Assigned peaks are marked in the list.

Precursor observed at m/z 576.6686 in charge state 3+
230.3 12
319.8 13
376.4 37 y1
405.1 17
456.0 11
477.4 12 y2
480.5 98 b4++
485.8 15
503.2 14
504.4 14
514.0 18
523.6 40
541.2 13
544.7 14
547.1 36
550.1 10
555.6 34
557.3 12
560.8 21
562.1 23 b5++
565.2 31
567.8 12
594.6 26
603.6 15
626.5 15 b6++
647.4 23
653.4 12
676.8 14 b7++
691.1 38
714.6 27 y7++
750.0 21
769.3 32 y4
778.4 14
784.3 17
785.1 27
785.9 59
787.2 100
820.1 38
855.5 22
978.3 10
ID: (tmt)-AWK(tmt)DYETK(tmt)
Posterior probability: 98%
Theoretical neutral mass: 1726.9863 Da
Mass error: -1.3 ppm
Bonds covered: 5 of 7
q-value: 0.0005
Order not shown by the fragments: W2-D4

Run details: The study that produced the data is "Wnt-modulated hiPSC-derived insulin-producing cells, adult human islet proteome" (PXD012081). The sample originates from Homo sapiens. Experimental condition: run type: fraction series; material: hiPSC-derived pancreatic endocrine cells and adult pancreatic islets (mixed in TMT pool); extract: basic pH reversed-phase peptide fraction. Enzymatic digestion was performed using trypsin. Mass spectrometer Orbitrap Fusion, fragmentation CID. Low-resolution MS/MS; allow 0.5 m/z on fragment masses.